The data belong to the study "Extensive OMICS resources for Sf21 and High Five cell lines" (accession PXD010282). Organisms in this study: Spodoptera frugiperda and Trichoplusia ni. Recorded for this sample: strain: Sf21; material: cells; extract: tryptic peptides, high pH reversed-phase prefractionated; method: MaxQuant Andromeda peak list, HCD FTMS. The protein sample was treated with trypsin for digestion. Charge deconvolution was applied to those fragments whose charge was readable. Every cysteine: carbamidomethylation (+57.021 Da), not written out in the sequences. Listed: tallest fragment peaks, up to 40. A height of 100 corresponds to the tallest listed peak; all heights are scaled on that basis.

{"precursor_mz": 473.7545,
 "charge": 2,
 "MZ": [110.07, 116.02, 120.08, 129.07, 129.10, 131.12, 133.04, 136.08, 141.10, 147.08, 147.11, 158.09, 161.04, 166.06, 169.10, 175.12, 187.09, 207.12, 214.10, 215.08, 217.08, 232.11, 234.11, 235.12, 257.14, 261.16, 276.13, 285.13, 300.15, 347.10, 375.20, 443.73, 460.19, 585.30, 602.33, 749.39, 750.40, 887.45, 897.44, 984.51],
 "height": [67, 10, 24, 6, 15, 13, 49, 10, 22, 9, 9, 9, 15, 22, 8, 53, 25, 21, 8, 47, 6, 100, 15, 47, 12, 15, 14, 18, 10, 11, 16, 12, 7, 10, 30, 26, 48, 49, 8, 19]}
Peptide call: ICGELINK
Confidence in the match: 90%
Modifications: only the fixed ones
Monoisotopic mass: 945.4954 Da
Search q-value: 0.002
Fragment assignments: y1-H2O at 129.10 | immonium C(cam) at 133.04 | y1 at 147.11 | y2 at 261.16 | b4 at 460.19